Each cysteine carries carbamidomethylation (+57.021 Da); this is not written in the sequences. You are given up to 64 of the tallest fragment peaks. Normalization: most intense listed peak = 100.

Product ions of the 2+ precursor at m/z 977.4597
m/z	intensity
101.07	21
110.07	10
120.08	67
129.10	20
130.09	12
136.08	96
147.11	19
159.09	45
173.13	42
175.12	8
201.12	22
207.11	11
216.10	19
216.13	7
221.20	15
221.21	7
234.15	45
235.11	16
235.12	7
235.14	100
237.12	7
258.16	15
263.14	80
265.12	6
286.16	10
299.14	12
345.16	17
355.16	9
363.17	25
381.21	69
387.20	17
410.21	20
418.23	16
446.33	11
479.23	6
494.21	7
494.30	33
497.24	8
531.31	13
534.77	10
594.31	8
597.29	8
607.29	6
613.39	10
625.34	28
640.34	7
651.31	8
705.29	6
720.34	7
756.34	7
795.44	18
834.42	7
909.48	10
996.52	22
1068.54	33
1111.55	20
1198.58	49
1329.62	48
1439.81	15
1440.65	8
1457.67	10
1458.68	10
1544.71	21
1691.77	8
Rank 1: YVFSQMSDSNGLMIFSK [0.99]
Modified residues: none
Chemical formula: C87H132N20O27S2
Theoretical neutral mass: 1952.9012 Da
Error: +1.9 ppm
Matched intensity: 72%
Taxon: Homo sapiens
Observed mass: 1952.905 Da
Identified fragments: 101.07 [imm Q]; 120.08 [imm F]; 129.10 [y1-H2O]; 130.09 [y1-NH3]; 136.08 [imm Y]; 147.11 [y1]; 207.11 [internal-FS-CO]; 216.10 [internal-SQ]; 216.13 [y2-H2O]; 234.15 [y2]; 235.11 [internal-FS]; 235.14 [a2]; 263.14 [b2]; 345.16 [internal-FSQ-H2O]; 363.17 [internal-FSQ]; 381.21 [y3]; 410.21 [b3]; 479.23 [b4-H2O]; 494.21 [internal-FSQM]; 494.30 [y4]; 497.24 [b4]; 607.29 [b5-H2O]; 625.34 [y5]; 720.34 [y13-H2O²⁺]; 756.34 [b6]; 795.44 [y7]; 909.48 [y8]; 996.52 [y9]; 1111.55 [y10]; 1198.58 [y11]; 1329.62 [y12]; 1440.65 [y13-NH3]; 1457.67 [y13]; 1458.68 [y13 isotope]; 1544.71 [y14]; 1691.77 [y15]

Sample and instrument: The sample was sourced from Homo sapiens. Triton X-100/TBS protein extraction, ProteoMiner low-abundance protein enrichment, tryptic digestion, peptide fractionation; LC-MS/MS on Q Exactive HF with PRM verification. Recorded for this sample: material: bladder tissue; method: LC-MS/MS, Q Exactive HF. Digestion protease: trypsin. MS/MS fragmentation: HCD.